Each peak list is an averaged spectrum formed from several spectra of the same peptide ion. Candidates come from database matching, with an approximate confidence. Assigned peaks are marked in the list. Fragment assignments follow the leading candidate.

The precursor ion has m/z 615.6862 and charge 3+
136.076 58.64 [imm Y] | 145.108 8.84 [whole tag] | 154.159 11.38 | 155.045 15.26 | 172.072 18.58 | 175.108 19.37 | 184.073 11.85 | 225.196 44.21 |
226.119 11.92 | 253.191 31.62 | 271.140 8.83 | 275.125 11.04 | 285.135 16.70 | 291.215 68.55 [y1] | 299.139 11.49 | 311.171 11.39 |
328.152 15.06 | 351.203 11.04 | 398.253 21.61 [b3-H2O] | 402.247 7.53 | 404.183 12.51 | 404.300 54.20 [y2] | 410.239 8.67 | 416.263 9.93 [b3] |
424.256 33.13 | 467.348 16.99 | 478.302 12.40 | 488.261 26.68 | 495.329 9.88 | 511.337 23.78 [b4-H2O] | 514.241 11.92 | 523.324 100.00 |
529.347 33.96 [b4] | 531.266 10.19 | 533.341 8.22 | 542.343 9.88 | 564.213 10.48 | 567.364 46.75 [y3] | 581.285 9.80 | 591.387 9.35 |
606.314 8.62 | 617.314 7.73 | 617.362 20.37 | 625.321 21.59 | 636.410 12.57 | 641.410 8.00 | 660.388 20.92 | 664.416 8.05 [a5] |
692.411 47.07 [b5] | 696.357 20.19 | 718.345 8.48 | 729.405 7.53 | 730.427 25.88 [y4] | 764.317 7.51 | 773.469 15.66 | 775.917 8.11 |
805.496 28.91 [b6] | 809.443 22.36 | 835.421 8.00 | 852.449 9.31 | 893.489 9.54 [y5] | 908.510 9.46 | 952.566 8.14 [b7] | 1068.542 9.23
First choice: [iTRAQ4plex]-AVTLYLFYYYLK[iTRAQ4plex] (high)
Mods: an iTRAQ 4-plex tag on the N-terminus and an iTRAQ 4-plex tag on K12 | Theoretical neutral mass: 1844.0368 Da | Cleavages seen: 9 of 11

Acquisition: The sample was taken from Plasmodium falciparum. Note that fragmentation was by HCD.